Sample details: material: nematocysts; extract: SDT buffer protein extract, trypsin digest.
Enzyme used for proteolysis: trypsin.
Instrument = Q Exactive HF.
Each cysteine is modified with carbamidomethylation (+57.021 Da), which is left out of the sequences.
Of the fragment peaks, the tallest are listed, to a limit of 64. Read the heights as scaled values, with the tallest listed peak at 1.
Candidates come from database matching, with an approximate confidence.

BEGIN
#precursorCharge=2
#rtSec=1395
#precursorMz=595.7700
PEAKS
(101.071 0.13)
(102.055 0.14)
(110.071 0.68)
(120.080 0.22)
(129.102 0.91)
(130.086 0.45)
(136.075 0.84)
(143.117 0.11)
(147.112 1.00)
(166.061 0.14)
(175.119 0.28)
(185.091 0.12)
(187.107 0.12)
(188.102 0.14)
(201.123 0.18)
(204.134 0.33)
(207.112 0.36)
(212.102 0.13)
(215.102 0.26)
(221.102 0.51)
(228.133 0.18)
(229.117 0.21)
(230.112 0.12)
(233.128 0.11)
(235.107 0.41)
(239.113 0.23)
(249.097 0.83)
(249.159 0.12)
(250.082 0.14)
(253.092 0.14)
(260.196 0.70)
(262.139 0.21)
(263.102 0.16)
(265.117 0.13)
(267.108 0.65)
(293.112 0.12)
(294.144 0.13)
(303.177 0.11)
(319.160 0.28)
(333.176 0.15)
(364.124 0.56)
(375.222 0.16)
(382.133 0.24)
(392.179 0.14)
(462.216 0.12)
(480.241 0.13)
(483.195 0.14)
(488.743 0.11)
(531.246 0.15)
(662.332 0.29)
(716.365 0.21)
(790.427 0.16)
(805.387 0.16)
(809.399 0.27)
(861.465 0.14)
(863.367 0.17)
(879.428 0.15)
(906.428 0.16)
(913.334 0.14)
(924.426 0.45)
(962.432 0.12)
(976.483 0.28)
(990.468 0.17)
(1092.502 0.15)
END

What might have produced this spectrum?
EHDFGTEDLK 0.99

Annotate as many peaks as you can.
m/z 147.112: y1
m/z 129.102: y1-H2O
m/z 249.097: b2-H2O
m/z 260.196: y2
m/z 110.071: imm(H)
m/z 267.108: b2
m/z 364.124: b3-H2O
m/z 924.426: y8
m/z 130.086: y1-NH3
m/z 235.107: internal DF-CO
m/z 662.332: y6
m/z 809.399: y7
m/z 382.133: b3
m/z 239.113: a2
m/z 120.080: imm(F)
m/z 229.117: internal DL
m/z 201.123: internal DL-CO
m/z 263.102: internal DF
m/z 375.222: y3
m/z 531.246: y9^2
m/z 913.334: b8-H2O
m/z 102.055: a1
m/z 253.092: internal HD

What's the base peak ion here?
What appears at m/z 147.112 is y1, namely the last residue (K), charge 1+.